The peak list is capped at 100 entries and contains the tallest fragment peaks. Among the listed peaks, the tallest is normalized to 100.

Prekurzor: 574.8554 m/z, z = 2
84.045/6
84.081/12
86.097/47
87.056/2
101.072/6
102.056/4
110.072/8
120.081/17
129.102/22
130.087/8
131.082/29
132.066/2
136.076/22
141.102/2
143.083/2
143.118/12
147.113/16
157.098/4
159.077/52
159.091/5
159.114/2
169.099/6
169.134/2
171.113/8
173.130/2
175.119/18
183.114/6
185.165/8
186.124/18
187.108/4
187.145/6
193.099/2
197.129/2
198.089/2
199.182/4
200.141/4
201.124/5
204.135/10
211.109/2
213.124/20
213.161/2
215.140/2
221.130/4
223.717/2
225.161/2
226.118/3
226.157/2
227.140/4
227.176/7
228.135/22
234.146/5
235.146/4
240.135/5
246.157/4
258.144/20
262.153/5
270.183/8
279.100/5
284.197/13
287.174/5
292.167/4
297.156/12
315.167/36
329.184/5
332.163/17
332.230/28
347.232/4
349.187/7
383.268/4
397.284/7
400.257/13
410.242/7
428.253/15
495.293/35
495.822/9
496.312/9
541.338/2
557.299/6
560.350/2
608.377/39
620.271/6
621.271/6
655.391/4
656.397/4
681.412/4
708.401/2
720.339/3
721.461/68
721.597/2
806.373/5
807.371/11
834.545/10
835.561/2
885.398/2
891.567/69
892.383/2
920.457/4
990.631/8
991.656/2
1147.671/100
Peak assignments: 147.113 y1+, 332.230 y2+, 495.293 y3+, 608.377 y4+, 721.461 y5+, 834.545 y6+, 891.567 y7+, 990.631 y8+, 495.822 y8++, 159.077 b2+, 258.144 b3+, 315.167 b4+, 428.253 b5+, 541.338 b6+, 129.102 y1-H2O+, 130.087 y1-NH3+, 240.135 b3-H2O+, 297.156 b4-H2O+, 410.242 b5-H2O+, 131.082 a2+, 287.174 a4+, 400.257 a5+, 143.118 int. AV-CO, 157.098 int. VG, 171.113 int. AV, 199.182 int. II-CO, 227.176 int. II, 228.135 int. AVG, 270.183 int. VGI, 284.197 int. GII, 349.187 int. YK[Carbamidomethyl], 383.268 int. VGII, 397.284 int. GIII, 84.081 K-NH3 immonium, 86.097 L/I immonium, 136.076 Y immonium
Sequence: SAVGIIIYK[Carbamidomethyl]K - likely, 75%
Neutral mass: 1147.696 Da

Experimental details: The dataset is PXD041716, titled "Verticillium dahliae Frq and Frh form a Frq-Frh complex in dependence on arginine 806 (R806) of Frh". The sample was taken from Verticillium dahliae JR2. Experimental condition: strain: JR2; material: mycelium; medium: simulated xylem medium; time: 2 days; extract: GFP pull-down eluate. Protein digestion was performed with trypsin. Instrument | Q Exactive HF. Fragment m/z values are singly charged equivalents where a charge could be assigned, and as recorded otherwise.